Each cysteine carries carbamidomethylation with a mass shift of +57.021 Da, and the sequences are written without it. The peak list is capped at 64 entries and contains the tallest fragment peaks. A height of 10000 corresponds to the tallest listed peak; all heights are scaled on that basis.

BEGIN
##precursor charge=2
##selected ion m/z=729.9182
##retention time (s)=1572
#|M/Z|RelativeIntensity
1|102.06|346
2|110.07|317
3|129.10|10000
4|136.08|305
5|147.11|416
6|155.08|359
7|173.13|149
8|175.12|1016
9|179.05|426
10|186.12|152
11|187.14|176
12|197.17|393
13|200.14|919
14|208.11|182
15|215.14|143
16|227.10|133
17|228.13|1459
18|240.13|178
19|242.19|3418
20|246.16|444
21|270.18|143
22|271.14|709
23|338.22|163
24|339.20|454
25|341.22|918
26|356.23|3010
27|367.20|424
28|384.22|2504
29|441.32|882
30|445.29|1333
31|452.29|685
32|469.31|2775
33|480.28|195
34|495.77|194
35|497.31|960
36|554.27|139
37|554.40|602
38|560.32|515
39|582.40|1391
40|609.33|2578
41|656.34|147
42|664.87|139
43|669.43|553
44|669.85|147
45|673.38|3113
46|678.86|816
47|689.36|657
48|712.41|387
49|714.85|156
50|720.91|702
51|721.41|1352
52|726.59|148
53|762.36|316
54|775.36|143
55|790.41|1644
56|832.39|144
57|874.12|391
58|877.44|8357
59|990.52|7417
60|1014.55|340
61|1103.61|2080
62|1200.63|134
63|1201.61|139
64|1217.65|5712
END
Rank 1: IKNIISTEDAKAR - firm
Modifications: none; Formula: C62H111N19O21; Error: +1.1 ppm; Cleavages seen: 11 of 12; Species: Homo sapiens; Order not fixed by the main ion series: A10-K11
Annotation: 102.06 [Imm-E] | 175.12 [y1] | 200.14 [internal AK] | 228.13 [internal NI] | 242.19 [b2] | 246.16 [y2] | 338.22 [b3-H2O] | 339.20 [b3-NH3] | 341.22 [internal NII] | 356.23 [b3] | 441.32 [a4] | 445.29 [y4] | 452.29 [b4-NH3] | 469.31 [b4] | 495.77 [y9^2+] | 554.40 [a5] | 560.32 [y5] | 582.40 [b5] | 609.33 [y11^2+] | 664.87 [y12-NH3^2+] | 669.43 [b6] | 673.38 [y12^2+] | 689.36 [y6] | 720.91 [prec-H2O^2+] | 721.41 [prec-NH3^2+] | 790.41 [y7] | 877.44 [y8] | 990.52 [y9] | 1014.55 [b9] | 1103.61 [y10] | 1200.63 [y11-NH3] | 1217.65 [y11]

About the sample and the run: Material from Homo sapiens was analysed. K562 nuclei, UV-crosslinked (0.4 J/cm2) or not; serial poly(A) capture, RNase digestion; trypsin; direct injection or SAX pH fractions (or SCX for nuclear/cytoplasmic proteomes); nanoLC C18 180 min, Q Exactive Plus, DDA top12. Experimental condition: strain: K562; material: cytoplasmic fraction; extract: total protein; method: nanoLC-MS/MS Q Exactive Plus, data-dependent. Digestion was done with trypsin. The fragments were produced by HCD.